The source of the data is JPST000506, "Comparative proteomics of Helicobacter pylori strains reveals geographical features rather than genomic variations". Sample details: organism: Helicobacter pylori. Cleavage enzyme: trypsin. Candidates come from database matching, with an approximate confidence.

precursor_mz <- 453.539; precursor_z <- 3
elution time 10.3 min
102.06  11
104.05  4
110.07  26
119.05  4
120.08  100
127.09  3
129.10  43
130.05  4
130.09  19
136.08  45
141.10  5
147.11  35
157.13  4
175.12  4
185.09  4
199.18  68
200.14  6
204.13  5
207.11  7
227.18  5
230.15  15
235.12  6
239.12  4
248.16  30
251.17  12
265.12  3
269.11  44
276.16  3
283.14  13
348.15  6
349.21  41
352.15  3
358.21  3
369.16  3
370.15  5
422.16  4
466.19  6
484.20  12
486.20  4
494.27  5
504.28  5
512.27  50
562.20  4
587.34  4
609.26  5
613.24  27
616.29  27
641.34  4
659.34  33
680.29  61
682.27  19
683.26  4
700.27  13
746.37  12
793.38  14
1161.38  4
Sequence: MHTNESFYTTK
Match probability: 99%
Mods: none; Elemental formula: C59H87N15O20S; Calculated mass: 1357.5973 Da; Observed mass: 1357.595 Da
Labelled peaks: 102.06 is Imm-E; 104.05 is Imm-M; 110.07 is Imm-H; 120.08 is Imm-F; 129.10 is y1-18; 130.09 is y1-17; 136.08 is Imm-Y; 147.11 is y1; 230.15 is y2-18; 239.12 is int HT; 248.16 is y2; 265.12 is int YT; 269.11 is b2; 349.21 is y3; 352.15 is b3-18; 370.15 is b3; 466.19 is b4-18; 484.20 is b4; 512.27 is y4; 613.24 is b5; 659.34 is y5; 682.27 is b6-18; 700.27 is b6; 746.37 is y6